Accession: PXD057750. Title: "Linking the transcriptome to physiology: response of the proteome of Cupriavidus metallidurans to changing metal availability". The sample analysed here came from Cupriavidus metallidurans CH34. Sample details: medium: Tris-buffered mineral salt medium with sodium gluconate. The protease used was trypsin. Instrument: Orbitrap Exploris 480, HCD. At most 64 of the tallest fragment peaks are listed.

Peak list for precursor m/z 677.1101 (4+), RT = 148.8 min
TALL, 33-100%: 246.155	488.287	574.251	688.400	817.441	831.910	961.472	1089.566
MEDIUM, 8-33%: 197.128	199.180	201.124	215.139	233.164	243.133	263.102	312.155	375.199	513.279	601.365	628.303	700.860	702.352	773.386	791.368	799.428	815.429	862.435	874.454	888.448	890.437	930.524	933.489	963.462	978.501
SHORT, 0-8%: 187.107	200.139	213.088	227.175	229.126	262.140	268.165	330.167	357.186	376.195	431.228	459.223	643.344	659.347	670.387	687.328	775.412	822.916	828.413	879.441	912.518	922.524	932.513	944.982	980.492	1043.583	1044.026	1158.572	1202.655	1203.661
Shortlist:
1. RLGADDYVAKPVDFDILESIIEAR: 0.99
Chemical formula: C121H193N31O39 | Calculated monoisotopic mass: 2704.4072 Da | Matched intensity: 83% | Cleavages seen: 16 of 23 | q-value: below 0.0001 | Protein: Transcriptional regulator two component heavy metal regulatory response ZniR (zniR, Q1LCE4) | Location: 104-127 | Taxon: Cupriavidus metallidurans
Fragment assignments: 197.128 internal PV | 199.180 internal IL-CO | 200.139 internal AK | 201.124 internal SI | 215.139 internal LE-CO | 227.175 internal IL | 229.126 y2-NH3 | 243.133 internal LE | 246.155 y2 | 263.102 internal DF | 312.155 internal PVD | 330.167 internal LES | 357.186 y3-H2O | 375.199 y3 | 459.223 internal PVDF | 488.287 y4 | 513.279 b5 | 574.251 internal PVDFD | 601.365 y5 | 628.303 b6 | 643.344 b12 2+ | 670.387 y6-H2O | 688.400 y6 | 700.860 b13 2+ | 702.352 b19 3+ | 791.368 b7 | 799.428 y7-H2O | 817.441 y7 | 831.910 b15 2+ | 862.435 a8 | 879.441 b16-H2O 2+ | 888.448 b16 2+ | 890.437 b8 | 912.518 y8-H2O | 930.524 y8 | 944.982 b17 2+ | 961.472 b9 | 1044.026 b19-H2O 2+ | 1089.566 b10